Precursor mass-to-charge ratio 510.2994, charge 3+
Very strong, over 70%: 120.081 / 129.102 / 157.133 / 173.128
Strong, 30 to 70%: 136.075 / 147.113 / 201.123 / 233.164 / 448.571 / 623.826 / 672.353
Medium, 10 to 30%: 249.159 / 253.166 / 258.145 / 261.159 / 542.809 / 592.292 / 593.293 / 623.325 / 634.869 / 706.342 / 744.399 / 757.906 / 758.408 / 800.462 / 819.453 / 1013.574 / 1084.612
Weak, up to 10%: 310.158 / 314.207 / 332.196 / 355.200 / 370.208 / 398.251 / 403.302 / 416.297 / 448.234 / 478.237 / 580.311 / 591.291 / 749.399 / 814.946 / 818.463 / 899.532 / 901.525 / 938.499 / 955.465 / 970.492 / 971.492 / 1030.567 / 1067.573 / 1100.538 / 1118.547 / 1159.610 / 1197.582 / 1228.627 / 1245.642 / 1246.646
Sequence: FIALANVGNPEKKK
Reliability: 0.99
Chemical formula: C70H117N19O19; Calculated monoisotopic mass: 1527.8773 Da; Precursor error: -0.6 ppm; Share of listed intensity explained: 38%; Backbone bonds with an ion: 8 of 13; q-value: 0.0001; From protein: CWF19-like protein 1 (CWF19L1, Q69YN2); Location: 223-236; Measured neutral mass: 1527.876 Da; Residues whose order the peaks leave open: F1-I2, G8-E11
Ion assignments: [(120.081, "imm(F)"), (129.102, "y1-18"), (147.113, "y1"), (233.164, "a2"), (261.159, "b2"), (332.196, "b3"), (355.200, "internal PEK"), (370.208, "internal ALAN"), (403.302, "y3"), (542.809, "y10(2+)"), (634.869, "y12(2+)"), (800.462, "y7"), (899.532, "y8"), (1013.574, "y9"), (1084.612, "y10")]

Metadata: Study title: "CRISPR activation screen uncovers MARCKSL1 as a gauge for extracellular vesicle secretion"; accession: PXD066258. In terms of species, the sample is from Homo sapiens. Enzymatic digestion was performed using trypsin. The experiment used HCD for fragmentation.